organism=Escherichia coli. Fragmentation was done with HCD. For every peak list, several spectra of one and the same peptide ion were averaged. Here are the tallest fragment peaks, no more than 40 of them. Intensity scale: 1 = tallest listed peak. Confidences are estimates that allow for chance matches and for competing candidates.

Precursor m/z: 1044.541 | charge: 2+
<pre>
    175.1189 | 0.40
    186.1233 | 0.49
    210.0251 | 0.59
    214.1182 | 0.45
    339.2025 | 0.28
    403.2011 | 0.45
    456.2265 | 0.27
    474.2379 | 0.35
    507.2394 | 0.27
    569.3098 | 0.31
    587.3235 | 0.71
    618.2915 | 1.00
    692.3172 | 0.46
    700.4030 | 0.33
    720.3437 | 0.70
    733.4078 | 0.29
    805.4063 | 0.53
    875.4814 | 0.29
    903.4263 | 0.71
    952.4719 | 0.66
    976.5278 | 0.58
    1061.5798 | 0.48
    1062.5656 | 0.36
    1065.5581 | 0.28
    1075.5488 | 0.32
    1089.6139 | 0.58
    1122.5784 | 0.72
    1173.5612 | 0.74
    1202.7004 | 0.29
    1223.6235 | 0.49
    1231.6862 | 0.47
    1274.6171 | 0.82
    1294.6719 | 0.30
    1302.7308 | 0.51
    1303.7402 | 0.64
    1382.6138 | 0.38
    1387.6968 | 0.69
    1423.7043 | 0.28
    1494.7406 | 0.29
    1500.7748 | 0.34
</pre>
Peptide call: AISMLAILTGN[+0.9840]VGIN[+0.9840]GGNSGAR
Posterior probability: 85%
Runners-up: none found
PTMs: deamidation on N11 and deamidation on N15
Formula: C87H150N26O31S
Calculated mass: 2087.0681 Da
Intensity explained: 24%
Protein: Dimethyl sulfoxide reductase DmsA (dmsA, P18775)
Residues: 400-421
Stretches of unproven order: A1-I2, S3-M4, L5-A6, L8-V12, G13-N15, G16-A21
Ion assignments:
175.1189 y1
618.2915 y7
903.4263 y10
952.4719 y20^2
403.2011 b4
587.3235 b6
700.4030 b7
569.3098 b6-H2O